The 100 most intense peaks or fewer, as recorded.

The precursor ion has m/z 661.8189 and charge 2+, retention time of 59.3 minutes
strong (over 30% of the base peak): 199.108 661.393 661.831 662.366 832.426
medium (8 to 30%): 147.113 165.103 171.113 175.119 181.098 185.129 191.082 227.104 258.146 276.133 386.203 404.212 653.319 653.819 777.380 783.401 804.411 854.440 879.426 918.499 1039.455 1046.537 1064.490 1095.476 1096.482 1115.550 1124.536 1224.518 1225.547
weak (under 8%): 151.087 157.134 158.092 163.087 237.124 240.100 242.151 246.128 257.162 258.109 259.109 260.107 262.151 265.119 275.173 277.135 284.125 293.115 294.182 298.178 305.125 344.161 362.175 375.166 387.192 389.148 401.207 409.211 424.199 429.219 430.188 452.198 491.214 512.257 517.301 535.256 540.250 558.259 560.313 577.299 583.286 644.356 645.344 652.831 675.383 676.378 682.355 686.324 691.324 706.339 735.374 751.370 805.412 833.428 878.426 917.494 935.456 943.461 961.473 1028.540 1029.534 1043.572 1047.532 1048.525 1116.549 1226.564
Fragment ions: 147.11 y(1) +K, 275.17 y(2) +Q, 404.21 y(3) +E, 535.26 y(4) +M, 735.37 y(6) +SL, 832.43 y(7) +P, 961.47 y(8) +E, 1124.54 y(9) +Y, 199.11 b(2) +PT, 362.18 b(3) +Y, 491.21 b(4) +E, 257.16 y(2)-H2O, 258.15 y(2)-NH3, 386.20 y(3)-H2O, 387.19 y(3)-NH3, 943.46 y(8)-H2O, 181.10 b(2)-H2O, 344.16 b(3)-H2O, 171.11 a(2), 653.32 prec-NH3²⁺, 298.18 internal-PSL, 389.15 internal-MEQ, 429.22 internal-PSLM, 558.26 internal-PSLME, 686.32 internal-PSLMEQ, 653.82 prec-NH3²⁺ M+1, 833.43 y(7) M+1
Ranking: {"PTYEPSLMEQK": "confident, 99%"}
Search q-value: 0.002
Observed mass: 1321.623 Da
Cleavage: one end was not made by the enzyme
Residues the ladder does not order: P1-T2, S6-L7

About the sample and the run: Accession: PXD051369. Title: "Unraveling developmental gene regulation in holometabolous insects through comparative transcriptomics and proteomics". Species sampled: Bombyx mori. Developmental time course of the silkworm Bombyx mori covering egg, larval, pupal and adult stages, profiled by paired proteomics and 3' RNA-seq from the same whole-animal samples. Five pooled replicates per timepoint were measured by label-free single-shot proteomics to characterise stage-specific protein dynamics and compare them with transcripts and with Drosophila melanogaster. Digestion: trypsin. These are HCD spectra acquired on Orbitrap Exploris 480.